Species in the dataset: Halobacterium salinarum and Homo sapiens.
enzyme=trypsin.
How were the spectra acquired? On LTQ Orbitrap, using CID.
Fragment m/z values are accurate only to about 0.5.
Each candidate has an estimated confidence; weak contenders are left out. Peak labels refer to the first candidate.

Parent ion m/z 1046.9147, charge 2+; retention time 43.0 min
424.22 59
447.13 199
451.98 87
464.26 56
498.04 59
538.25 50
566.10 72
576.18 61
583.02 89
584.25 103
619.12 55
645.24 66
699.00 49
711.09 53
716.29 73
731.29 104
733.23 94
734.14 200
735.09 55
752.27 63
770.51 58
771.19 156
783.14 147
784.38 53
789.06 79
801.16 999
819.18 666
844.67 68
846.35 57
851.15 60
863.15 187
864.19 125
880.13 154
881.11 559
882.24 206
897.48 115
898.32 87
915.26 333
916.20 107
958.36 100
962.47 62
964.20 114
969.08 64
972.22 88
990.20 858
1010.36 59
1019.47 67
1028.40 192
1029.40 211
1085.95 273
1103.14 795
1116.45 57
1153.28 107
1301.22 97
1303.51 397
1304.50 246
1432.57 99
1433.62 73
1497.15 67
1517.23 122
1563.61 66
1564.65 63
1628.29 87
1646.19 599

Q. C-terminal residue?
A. Phenylalanine, F.

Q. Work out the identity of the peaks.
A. 447.13 -> y4; 576.18 -> y5 +E; 990.20 -> y9; 1153.28 -> y10 +Y; 711.09 -> b5; 1103.14 -> b8 +NDY; 1301.22 -> b10 +PT; 1517.23 -> b12 +SE; 1646.19 -> b13 +E; 972.22 -> y9-18; 1628.29 -> y14 or b13-18

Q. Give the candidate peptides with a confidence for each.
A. DYWMDNDYPTSEEPPSF - 0.98